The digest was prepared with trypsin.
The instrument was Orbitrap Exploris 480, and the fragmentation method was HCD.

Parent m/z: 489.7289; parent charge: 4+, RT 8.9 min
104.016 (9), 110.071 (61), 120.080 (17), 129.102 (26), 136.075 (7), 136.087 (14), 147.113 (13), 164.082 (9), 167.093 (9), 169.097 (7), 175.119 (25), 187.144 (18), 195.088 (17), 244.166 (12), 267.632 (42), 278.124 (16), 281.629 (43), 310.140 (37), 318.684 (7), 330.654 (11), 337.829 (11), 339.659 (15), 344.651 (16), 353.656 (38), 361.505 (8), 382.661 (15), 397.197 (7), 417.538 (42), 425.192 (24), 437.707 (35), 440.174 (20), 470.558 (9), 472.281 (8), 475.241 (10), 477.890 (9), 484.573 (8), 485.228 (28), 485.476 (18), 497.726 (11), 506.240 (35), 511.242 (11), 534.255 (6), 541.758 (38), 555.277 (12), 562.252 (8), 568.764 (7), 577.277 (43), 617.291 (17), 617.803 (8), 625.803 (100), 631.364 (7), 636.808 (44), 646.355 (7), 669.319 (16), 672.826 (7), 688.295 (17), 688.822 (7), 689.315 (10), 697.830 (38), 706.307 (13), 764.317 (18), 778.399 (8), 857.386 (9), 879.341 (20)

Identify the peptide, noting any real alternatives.
1. (+26)-HNFHGSPAAHGSMMHRR	fairly high

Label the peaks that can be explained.
imm H (110.071); imm F (120.080); a1 (136.087); b1 (164.082); internal HG-CO (167.093); internal PA (169.097); y1 (175.119); internal HG (195.088); b2 (278.124); b4(2+) (281.629); b5(2+) (310.140); y8(3+) (337.829); b6-H2O(2+) (344.651); b6(2+) (353.656); b10(3+) (361.505); a3 (397.197); y11(3+) (417.538); b3 (425.192); p-H2O(4+) (485.228); p-NH3(4+) (485.476); y8-NH3(2+) (497.726); y8(2+) (506.240); y14(3+) (511.242); a4 (534.255); b4 (562.252); y10-NH3(2+) (568.764); y10(2+) (577.277); y11-NH3(2+) (617.291); y11(2+) (625.803); y12(2+) (669.319); b6-H2O (688.295); y13-H2O(2+) (688.822); y13-NH3(2+) (689.315); y13(2+) (697.830); b6 (706.307); y7-NH3 (857.386)

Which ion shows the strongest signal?
Peak at m/z 625.803, assigned y11(2+): the last 11 residues (PAAHGSMMHRR), charge 2+.

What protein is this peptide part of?
Large ribosomal subunit protein uL3 (rplC, B2UMU0), residues 128 to 144.